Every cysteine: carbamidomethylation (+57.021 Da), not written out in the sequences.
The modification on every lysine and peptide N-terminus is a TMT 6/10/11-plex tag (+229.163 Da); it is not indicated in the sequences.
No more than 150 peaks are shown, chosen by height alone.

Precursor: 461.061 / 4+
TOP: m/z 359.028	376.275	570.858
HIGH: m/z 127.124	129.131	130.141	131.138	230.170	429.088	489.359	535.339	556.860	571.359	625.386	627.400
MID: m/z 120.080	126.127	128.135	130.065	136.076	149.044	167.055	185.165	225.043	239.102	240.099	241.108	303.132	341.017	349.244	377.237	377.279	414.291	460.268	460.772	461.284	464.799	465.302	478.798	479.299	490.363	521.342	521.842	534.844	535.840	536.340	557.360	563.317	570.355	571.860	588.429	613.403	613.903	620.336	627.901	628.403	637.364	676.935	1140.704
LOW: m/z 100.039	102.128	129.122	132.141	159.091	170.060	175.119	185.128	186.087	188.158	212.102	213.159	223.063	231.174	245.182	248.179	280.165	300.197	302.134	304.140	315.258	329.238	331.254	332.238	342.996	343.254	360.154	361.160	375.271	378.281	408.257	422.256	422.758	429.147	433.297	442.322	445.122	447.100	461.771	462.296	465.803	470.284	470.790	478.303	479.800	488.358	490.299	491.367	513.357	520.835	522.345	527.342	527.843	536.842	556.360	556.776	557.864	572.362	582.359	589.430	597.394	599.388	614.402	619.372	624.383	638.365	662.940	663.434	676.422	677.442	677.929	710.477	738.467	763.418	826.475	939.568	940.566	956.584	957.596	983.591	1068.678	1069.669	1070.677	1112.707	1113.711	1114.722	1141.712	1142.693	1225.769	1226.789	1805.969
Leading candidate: VNRPFLIAIVLK
Confidence: 90%
Modifications: only the fixed ones
Matched intensity: 56%
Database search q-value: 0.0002
Precursor neutral mass: 1840.215 Da
Residues whose order the peaks leave open: N2-R3, P4-F5
Assigned peaks: y1 = 376.275; y2 = 489.359; y2++ = 245.182; y3 = 588.429; b1 = 329.238; b3 = 599.388; b3++ = 300.197; b5++ = 422.256; b6 = 956.584; b6++ = 478.798; b7 = 1069.669; b7++ = 535.339; b8 = 1140.704; b8++ = 570.858; b9++ = 627.400; b10++ = 676.935; y9-NH3++ = 613.403; b3-NH3 = 582.359; b5-NH3 = 826.475; b6-NH3 = 939.568; b6-NH3++ = 470.284; a8 = 1112.707; internal-IA = 185.128; internal-IV-CO = 185.165; internal-IV = 213.159; F immonium = 120.080; intact tag = 230.170; reporter = 126.127; reporter = 127.124; reporter = 128.135; reporter = 129.131; reporter = 130.141; reporter = 131.138; reporter iso1 = 132.141; intact tag iso1 = 231.174; y1 iso1 = 377.279; y1 iso2 = 378.281; b5++ iso1 = 422.758; b6-NH3++ iso1 = 470.790; b6++ iso1 = 479.299; b6++ iso2 = 479.800; y2 iso1 = 490.363; y2 iso2 = 491.367; b7++ iso1 = 535.840; b7++ iso2 = 536.340; b7++ iso3 = 536.842; b8++ iso1 = 571.359; b8++ iso2 = 571.860; b8++ iso3 = 572.362; y3 iso1 = 589.430; y9-NH3++ iso1 = 613.903; y9-NH3++ iso2 = 614.402; b9++ iso1 = 627.901; b9++ iso2 = 628.403; b10++ iso1 = 677.442; b6-NH3 iso1 = 940.566; b7 iso1 = 1070.677; a8 iso1 = 1113.711; a8 iso2 = 1114.722; b8 iso1 = 1141.712

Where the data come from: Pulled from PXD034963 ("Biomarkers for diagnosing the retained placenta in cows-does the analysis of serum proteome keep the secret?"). The sample material stems from Bos taurus. Proteins were digested with trypsin. Instrument | Q Exactive.